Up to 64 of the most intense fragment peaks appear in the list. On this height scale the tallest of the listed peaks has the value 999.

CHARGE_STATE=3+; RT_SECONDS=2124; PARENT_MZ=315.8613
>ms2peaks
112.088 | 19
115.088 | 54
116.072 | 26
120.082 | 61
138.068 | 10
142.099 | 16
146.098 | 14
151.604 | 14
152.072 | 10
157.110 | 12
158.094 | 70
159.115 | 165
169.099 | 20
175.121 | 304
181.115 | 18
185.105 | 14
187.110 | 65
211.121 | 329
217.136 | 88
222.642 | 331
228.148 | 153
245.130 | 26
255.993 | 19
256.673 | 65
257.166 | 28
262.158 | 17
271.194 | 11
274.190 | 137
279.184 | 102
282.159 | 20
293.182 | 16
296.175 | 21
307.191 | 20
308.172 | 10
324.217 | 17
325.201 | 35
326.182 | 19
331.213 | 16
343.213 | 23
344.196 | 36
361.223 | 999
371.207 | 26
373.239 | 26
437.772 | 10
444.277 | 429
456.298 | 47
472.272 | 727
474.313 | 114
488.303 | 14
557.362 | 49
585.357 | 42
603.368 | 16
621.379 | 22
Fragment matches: y1 +R 175.121, y2 +V 274.190, y3 +S 361.223, y3++ 181.115, y4 +L 474.313, y5 +F 621.379, y7++ +RP 437.772, b2 +AR 228.148, b3 +P 325.201, b4 +F 472.272, b5 +L 585.357, b5++ 293.182, y1-H2O 157.110, y1-NH3 158.094, y2-NH3 257.166, y3-H2O 343.213, y3-NH3 344.196, y4-H2O 456.298, y5-H2O 603.368, b2-NH3 211.121, b3-H2O 307.191, b3-NH3 308.172, a4 444.277, a5 557.362, internal SV-CO 159.115, internal SV-H2O 169.099, internal SV 187.110, internal PF-CO 217.136, internal PF 245.130, imm(R-NH3) 112.088, imm(F) 120.082
Candidate peptides:
#1 ARPFLSVR, 99%
Elemental formula: C43H72N14O10
Precursor error: +6.8 ppm
Share of listed intensity explained: 83%
Bond coverage: 7 of 7
Source protein: Leukocyte immunoglobulin-like receptor subfamily A member 3 (LILRA3, Q8N6C8)
Species: Homo sapiens

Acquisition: In terms of species, the sample is from Homo sapiens. The peptides result from digestion with trypsin. Fragmentation was done with HCD.